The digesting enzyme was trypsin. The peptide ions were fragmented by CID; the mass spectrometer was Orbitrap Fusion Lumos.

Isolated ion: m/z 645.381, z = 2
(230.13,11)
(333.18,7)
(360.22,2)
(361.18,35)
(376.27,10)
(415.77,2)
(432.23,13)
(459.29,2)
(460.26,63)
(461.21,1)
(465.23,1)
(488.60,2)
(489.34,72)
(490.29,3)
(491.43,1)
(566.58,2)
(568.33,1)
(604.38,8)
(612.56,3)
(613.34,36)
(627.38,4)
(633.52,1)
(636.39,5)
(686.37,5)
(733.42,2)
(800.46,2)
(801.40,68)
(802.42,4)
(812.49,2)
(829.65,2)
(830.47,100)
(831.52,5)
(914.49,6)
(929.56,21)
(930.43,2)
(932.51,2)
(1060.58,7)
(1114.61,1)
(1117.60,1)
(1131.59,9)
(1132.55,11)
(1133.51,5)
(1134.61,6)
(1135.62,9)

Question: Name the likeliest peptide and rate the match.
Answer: (+229.16)-MVPEDIK(+229.16) [0.90]

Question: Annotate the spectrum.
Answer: 830.47 = y5 | 489.34 = y2 | 801.40 = b5 | 929.56 = y6 | 376.27 = y1 | 604.38 = y3 | 914.49 = b6 | 686.37 = b4 | 636.39 = prec-H2O^2+ | 802.42 = b5 isotope | 733.42 = y4 | 812.49 = y5-H2O

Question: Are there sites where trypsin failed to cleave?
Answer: No missed sites.

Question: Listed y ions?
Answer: y1, y2, y3, y4, y5 and y6.